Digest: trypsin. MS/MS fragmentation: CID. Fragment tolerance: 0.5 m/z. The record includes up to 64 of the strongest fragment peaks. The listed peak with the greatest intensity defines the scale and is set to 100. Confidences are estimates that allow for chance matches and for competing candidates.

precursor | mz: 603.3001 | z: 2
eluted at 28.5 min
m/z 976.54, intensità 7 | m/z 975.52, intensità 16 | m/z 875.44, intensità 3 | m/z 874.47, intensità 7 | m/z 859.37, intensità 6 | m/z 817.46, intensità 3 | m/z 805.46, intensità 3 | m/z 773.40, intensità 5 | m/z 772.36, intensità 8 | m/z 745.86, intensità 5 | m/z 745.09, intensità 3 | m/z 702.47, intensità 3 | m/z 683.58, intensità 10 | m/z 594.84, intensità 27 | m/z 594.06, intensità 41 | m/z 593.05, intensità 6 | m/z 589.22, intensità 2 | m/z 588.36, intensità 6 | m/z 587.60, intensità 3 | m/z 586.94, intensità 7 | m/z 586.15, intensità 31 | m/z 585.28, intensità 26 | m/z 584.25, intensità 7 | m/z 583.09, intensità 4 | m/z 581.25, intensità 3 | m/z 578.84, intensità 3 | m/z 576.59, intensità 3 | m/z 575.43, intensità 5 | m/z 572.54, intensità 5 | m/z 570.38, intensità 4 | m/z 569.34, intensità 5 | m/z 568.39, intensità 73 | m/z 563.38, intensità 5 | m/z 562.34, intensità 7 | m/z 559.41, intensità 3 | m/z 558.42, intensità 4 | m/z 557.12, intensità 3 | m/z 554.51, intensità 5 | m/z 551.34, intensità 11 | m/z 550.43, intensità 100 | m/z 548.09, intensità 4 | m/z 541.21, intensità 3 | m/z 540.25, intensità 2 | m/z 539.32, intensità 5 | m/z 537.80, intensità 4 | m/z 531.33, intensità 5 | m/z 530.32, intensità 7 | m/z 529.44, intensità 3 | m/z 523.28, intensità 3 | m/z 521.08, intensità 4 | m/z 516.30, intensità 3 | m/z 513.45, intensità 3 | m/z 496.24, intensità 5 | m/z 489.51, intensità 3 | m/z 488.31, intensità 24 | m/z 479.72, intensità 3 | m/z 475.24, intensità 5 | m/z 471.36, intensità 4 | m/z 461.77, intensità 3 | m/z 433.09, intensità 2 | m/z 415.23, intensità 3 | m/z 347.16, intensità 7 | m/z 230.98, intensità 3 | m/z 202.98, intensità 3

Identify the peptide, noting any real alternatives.
MVTGDNLQTAR (confidence 99%)

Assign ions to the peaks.
  347.16 y3
  475.24 y4
  488.31 y9^2
  588.36 y5
  589.22 y5 isotope
  594.06 precursor-18^2
  702.47 y6
  817.46 y7
  859.37 b8
  874.47 y8
  875.44 y8 isotope
  975.52 y9
  976.54 y9 isotope

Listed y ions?
y3, y4, y5, y6, y7, y8 and y9.